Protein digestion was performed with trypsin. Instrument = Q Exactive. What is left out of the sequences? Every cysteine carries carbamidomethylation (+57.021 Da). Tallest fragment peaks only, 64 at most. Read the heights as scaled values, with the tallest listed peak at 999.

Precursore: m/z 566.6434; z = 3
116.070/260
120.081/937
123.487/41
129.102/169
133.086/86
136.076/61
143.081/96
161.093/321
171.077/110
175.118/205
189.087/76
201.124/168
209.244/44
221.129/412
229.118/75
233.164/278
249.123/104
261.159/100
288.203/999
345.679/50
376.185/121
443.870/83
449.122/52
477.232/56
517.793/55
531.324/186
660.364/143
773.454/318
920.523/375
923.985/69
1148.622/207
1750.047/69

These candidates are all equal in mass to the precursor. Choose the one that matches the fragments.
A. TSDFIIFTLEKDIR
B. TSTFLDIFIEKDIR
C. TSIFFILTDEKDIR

Final answer: B, TSTFLDIFIEKDIR. For the b and y ions, the match counts are 6 for A, 8 for B and 5 for C.

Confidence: very high, 99%
Ions assigned: 175.118 y1 | 288.203 y2 | 531.324 y4 | 660.364 y5 | 773.454 y6 | 920.523 y7 | 1148.622 y9 | 189.087 b2 | 171.077 b2-18 | 161.093 a2 | 201.124 int. LD-28 | 221.129 int. TF-28 | 229.118 int. LD | 233.164 int. FL-28 | 249.123 int. TF | 261.159 int. FL | 376.185 int. FLD | 477.232 int. TFLD | 120.081 immonium F